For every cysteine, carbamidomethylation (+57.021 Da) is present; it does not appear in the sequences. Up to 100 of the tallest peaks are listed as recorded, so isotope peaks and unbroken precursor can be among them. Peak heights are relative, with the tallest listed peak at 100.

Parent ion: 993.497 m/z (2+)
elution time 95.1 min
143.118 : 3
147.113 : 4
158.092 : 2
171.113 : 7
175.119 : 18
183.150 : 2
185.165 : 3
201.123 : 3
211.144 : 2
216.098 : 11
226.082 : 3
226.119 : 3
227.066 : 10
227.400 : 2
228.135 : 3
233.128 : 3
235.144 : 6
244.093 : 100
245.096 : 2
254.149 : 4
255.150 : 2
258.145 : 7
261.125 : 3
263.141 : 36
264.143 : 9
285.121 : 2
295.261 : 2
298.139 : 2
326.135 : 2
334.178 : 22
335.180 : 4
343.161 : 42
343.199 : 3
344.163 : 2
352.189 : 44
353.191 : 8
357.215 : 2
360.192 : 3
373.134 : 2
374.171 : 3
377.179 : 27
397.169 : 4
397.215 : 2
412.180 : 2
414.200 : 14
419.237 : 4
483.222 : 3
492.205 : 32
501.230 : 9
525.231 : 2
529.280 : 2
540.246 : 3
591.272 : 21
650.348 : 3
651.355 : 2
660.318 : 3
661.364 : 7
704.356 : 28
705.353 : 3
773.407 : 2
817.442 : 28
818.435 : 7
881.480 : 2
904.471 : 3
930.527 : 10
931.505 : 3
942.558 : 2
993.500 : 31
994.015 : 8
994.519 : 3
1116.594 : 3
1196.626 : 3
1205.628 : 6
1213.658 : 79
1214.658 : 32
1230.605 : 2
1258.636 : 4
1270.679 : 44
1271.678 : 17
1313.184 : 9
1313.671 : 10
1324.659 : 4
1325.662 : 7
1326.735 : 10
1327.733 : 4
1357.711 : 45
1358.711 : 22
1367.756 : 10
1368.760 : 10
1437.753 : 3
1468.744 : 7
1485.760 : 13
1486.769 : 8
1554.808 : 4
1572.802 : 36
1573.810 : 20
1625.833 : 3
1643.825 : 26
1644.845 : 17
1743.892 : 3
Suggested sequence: DQVASQSGPWLLLVDSDR
P(correct): 0.99
Modifications: none
Molecular formula: C86H136N24O30
Matched intensity: 68%
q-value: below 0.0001
Order not shown by the fragments: D1-Q2, P9-W10, S16-D17
Ion assignments: 158.092 y1-NH3, 175.119 y1, 216.098 a2, 226.082 b2-H2O, 227.066 b2-NH3, 228.135 int. QV, 244.093 b2, 245.096 b2 13C, 326.135 b3-NH3, 343.161 b3, 344.163 b3 13C, 377.179 y3, 397.169 b4-NH3, 414.200 b4, 483.222 b5-H2O, 492.205 y4, 501.230 b5, 591.272 y5, 704.356 y6, 705.353 y6 13C, 817.442 y7, 930.527 y8, 993.500 precursor 2+, 1196.626 y10-NH3, 1213.658 y10, 1214.658 y10 13C, 1270.679 y11, 1271.678 y11 13C, 1357.711 y12, 1358.711 y12 13C, 1468.744 y13-NH3, 1485.760 y13, 1486.769 y13 13C, 1572.802 y14, 1573.810 y14 13C, 1625.833 y15-H2O, 1643.825 y15
Likely interfering peptide: AVSTSDVLPQDIVIEFPR [z=2] - 171.113 b2, 258.145 b3, 419.237 y3, 660.318 b7, 661.364 y5, 773.407 b8, 1326.735 y11

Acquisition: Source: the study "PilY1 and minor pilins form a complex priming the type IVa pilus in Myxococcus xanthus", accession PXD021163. Source species: Myxococcus xanthus DK 1622. Enzymatic digestion was performed using trypsin. These spectra were measured on Q Exactive.